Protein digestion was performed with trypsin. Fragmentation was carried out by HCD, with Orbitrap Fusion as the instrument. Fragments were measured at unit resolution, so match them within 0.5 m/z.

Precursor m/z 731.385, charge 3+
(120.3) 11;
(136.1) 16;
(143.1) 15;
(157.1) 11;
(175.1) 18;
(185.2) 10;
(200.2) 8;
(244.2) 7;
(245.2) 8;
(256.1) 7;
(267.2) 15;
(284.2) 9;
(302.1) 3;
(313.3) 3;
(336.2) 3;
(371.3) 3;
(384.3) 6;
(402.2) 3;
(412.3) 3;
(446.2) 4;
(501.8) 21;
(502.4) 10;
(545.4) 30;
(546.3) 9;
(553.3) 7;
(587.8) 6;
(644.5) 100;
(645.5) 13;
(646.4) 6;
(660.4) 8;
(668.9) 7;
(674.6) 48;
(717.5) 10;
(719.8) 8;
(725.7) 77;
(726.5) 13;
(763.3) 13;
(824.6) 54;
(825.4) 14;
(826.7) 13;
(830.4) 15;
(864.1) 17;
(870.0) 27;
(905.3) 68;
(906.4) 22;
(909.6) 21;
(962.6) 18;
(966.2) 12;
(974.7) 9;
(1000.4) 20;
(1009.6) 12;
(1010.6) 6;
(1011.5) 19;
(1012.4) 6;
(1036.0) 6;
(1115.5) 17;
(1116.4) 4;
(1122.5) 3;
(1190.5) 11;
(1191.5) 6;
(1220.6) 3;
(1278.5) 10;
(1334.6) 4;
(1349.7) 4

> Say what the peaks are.
175.1 [y1], 446.2 [y4], 545.4 [y5], 660.4 [y6], 501.8 [y9 2+], 644.5 [y12 2+], 384.3 [b3], 962.6 [b9], 1190.5 [b11], 717.5 [b13 2+], 824.6 [b15 2+], 909.6 [b17 2+], 966.2 [b18 2+], 1009.6 [b19 2+], 157.1 [y1-H2O], 244.2 [y2-H2O], 245.2 [y2-NH3], 1000.4 [b19-H2O 2+], 200.2 [a2], 905.3 [y17 2+ or b8], 725.7 [precursor-H2O 3+], 136.1 [immonium Y], 546.3 [y5 iso1], 1191.5 [b11 iso1]

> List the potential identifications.
NLRGVSYDGLDRSVDVAISR
Posterior probability: 0.99
Could also be: none in contention

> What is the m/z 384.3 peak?
For m/z 384.3, the assignment is b3: the first 3 residues (NLR), charge 1+.

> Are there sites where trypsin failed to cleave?
Yes: after R3 and R12 (2 in all).